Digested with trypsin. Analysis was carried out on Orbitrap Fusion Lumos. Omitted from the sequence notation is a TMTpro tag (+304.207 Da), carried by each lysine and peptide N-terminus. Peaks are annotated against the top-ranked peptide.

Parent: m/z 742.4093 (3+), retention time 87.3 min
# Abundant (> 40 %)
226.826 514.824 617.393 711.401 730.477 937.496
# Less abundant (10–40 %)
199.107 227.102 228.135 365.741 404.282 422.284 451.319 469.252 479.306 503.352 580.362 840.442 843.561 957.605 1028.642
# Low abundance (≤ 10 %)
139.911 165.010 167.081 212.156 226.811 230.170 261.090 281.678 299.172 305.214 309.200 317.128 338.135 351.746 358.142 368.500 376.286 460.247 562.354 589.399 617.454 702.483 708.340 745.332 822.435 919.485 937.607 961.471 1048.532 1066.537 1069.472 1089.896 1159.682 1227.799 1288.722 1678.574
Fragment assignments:
- 199.107: internal EP-CO
- 227.102: internal EP
- 228.135: internal NI
- 261.090: internal ME
- 281.678: y2-H2O^2
- 299.172: internal INA
- 305.214: cleaved tag
- 317.128: internal NAM
- 358.142: internal MEP
- 376.286: a1
- 404.282: b1
- 451.319: y1
- 460.247: y5-H2O^2
- 469.252: y5^2
- 503.352: b2
- 562.354: y2-H2O
- 580.362: y2
- 589.399: a3
- 617.393: b3
- 702.483: a4
- 711.401: y3
- 730.477: b4
- 822.435: y4-H2O
- 840.442: y4
- 843.561: b5
- 919.485: y5-H2O
- 937.496: y5
- 957.605: b6
- 1028.642: b7
- 1048.532: y6-H2O
- 1066.537: y6
- 1159.682: b8
- 1288.722: b9
Potential peptides:
1) VVNIINAMEPEMEK [almost certain, 99%]
Mods: only the fixed ones
Chemical formula: C85[13C]14H167N19[15N]4O29S2
Calculated monoisotopic mass: 2224.2093 Da
Error: -1.4 ppm
Explained intensity: 72%
Bonds covered: 13 of 13
Residues whose order the peaks leave open: none